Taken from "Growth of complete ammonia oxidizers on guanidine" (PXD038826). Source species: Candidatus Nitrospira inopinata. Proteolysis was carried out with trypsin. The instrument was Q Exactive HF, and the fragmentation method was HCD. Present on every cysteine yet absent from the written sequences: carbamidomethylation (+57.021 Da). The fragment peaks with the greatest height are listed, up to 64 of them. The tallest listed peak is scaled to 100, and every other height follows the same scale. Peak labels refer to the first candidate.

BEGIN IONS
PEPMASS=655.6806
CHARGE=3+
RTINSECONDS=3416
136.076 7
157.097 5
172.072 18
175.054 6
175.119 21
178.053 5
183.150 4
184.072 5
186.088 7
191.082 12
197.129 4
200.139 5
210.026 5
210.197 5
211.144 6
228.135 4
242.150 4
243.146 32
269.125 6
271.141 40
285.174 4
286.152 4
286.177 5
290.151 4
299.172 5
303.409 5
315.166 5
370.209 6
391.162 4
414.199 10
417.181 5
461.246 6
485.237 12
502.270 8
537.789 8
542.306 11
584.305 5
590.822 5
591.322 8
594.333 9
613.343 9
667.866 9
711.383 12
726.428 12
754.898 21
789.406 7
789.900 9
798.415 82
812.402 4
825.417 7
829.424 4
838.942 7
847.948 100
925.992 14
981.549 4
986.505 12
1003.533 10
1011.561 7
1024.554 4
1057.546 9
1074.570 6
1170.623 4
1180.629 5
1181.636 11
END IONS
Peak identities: 157.097 int. GV, 172.072 b2+, 175.119 y1+, 243.146 a3+, 271.141 b3+, 286.177 int. VVS, 370.209 b4+, 502.270 y8++, 537.789 y9++, 594.333 y10++, 667.866 y11++, 711.383 y12++, 754.898 y13++, 789.406 y14-H2O++, 789.900 y14-NH3++, 798.415 y14++, 838.942 y15-H2O++, 847.948 y15++, 925.992 y17++, 986.505 y8-NH3+, 1003.533 y8+, 1057.546 y9-NH3+, 1074.570 y9+, 1170.623 y10-NH3+
Sequences that fit: {"(+43.01)-AGVVSSSFIAPEEFGLRR": 0.85, "none of these": 0.15}
Modified residues: carbamylation on the N-terminus
Formula: C87H137N25O27
Calculated monoisotopic mass: 1964.0116 Da
Mass error: +4.3 ppm
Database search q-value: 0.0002
From protein: Anthranilate phosphoribosyltransferase (trpD, A0A0S4KV69)
Location: 240-257
Taxon: Candidatus Nitrospira
Order not fixed by the main ion series: P11-R17